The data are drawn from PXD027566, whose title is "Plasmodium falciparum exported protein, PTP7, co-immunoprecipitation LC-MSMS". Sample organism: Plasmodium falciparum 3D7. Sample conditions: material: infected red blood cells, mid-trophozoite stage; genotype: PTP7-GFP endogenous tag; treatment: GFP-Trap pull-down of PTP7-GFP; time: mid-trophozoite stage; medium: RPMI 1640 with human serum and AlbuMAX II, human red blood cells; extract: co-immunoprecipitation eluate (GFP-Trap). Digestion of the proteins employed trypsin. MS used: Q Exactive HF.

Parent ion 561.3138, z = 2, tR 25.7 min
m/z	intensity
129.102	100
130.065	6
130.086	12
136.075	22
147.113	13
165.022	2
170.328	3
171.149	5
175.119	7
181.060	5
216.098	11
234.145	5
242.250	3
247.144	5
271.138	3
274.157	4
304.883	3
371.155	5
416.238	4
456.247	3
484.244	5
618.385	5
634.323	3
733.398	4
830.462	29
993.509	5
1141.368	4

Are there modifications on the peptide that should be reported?
No reportable modification.

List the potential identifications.
KYPDSALLSK 0.99

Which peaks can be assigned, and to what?
129.10 y1-H2O+, 130.09 y1-NH3+, 136.08 Y immonium, 147.11 y1+, 234.15 y2+, 274.16 b2-H2O+, 371.16 internal PDSA, 484.24 internal PDSAL, 618.39 y6+, 733.40 y7+, 830.46 y8+, 993.51 y9+

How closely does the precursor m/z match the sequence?
theoretical_mz=561.3137; error=+0.2 ppm.